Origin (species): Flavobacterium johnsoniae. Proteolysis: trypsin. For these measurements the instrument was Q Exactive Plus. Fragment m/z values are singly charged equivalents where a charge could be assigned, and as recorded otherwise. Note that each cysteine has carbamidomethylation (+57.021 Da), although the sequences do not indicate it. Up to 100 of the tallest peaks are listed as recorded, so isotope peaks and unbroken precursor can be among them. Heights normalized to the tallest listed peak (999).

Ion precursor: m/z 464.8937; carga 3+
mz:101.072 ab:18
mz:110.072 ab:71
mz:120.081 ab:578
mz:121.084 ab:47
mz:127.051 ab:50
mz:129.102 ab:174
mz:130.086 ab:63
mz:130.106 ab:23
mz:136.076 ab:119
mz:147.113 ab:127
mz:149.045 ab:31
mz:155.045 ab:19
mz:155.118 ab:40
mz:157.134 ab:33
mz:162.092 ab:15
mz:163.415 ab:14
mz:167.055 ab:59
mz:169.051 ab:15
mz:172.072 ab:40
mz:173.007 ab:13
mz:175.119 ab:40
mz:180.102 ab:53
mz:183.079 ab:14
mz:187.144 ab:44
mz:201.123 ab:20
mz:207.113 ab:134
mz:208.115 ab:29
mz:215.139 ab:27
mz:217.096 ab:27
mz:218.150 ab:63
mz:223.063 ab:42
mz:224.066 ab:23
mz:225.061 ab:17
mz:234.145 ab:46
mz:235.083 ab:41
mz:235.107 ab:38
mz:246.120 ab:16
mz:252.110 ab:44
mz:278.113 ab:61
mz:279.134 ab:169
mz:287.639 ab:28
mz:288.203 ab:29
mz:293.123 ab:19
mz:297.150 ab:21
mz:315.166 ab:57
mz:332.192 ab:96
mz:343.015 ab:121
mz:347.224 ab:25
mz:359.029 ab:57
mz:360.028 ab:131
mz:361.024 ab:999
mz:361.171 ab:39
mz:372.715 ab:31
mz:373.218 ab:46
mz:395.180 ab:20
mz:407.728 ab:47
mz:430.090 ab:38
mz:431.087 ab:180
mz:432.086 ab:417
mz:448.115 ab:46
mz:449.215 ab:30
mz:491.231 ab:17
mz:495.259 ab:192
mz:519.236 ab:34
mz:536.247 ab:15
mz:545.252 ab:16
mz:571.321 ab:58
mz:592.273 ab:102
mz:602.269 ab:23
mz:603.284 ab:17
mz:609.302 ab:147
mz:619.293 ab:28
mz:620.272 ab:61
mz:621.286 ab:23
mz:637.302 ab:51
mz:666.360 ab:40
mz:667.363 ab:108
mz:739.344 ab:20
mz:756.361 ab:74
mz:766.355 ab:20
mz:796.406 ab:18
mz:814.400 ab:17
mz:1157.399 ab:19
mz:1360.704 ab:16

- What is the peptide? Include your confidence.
  * GNNHLTFNYNAK	0.99

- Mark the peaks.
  [(110.072, "imm. H"), (120.081, "imm. F"), (121.084, "imm. F 13C"), (129.102, "y1-H2O"), (130.086, "y1-NH3"), (130.106, "y1-H2O 13C"), (136.076, "imm. Y"), (147.113, "y1"), (155.045, "b2-NH3"), (172.072, "b2"), (201.123, "y2-NH3"), (218.150, "y2"), (315.166, "y3-NH3"), (332.192, "y3"), (495.259, "y4"), (519.236, "b5-NH3"), (536.247, "b5"), (592.273, "y5-NH3"), (609.302, "y5"), (619.293, "b6-H2O"), (620.272, "b6-NH3"), (637.302, "b6"), (739.344, "y6-NH3"), (756.361, "y6"), (766.355, "b7-H2O")]